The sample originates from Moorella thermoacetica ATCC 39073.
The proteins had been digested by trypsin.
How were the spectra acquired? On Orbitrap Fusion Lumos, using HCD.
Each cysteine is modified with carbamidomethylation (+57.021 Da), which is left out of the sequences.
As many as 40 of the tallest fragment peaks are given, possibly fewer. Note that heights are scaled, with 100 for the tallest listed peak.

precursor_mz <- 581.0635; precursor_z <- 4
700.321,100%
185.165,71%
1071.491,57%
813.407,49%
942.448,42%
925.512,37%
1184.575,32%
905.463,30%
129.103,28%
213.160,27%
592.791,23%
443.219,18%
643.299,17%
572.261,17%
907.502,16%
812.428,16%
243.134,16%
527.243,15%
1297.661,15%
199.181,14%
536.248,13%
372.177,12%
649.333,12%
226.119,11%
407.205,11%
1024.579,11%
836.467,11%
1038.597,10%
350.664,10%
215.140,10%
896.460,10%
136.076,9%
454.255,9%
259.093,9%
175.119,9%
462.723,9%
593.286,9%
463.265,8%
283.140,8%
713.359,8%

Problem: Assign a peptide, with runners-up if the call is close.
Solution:
1. VLGNKPASGTVIIEELGAEHMR (confidence 0.99)

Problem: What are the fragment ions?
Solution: [(175.119, "y1"), (185.165, "a2"), (213.160, "b2"), (215.140, "internal IE-CO"), (243.134, "internal IE"), (259.093, "internal EE"), (350.664, "y6²⁺"), (372.177, "internal IEE"), (407.205, "y7²⁺"), (443.219, "y3"), (454.255, "b10-H2O²⁺"), (462.723, "y8-H2O²⁺"), (527.243, "y9-H2O²⁺"), (536.248, "y9²⁺"), (572.261, "y4"), (592.791, "y10²⁺"), (643.299, "y5"), (649.333, "y11²⁺"), (700.321, "y6"), (813.407, "y7"), (896.460, "y17-H2O²⁺"), (905.463, "y17²⁺"), (907.502, "b10-H2O"), (925.512, "b10"), (942.448, "y8"), (1024.579, "b11"), (1071.491, "y9"), (1184.575, "y10"), (1297.661, "y11")]

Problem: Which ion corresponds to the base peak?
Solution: For m/z 700.321, the assignment is y6: the last 6 residues (GAEHMR), charge 1+.

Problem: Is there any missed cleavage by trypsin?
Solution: No.

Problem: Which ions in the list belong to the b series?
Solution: b2, b10 and b11.

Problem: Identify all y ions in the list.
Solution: y1, y3, y4, y5, y6, y7, y8, y9, y10, y11 and y17.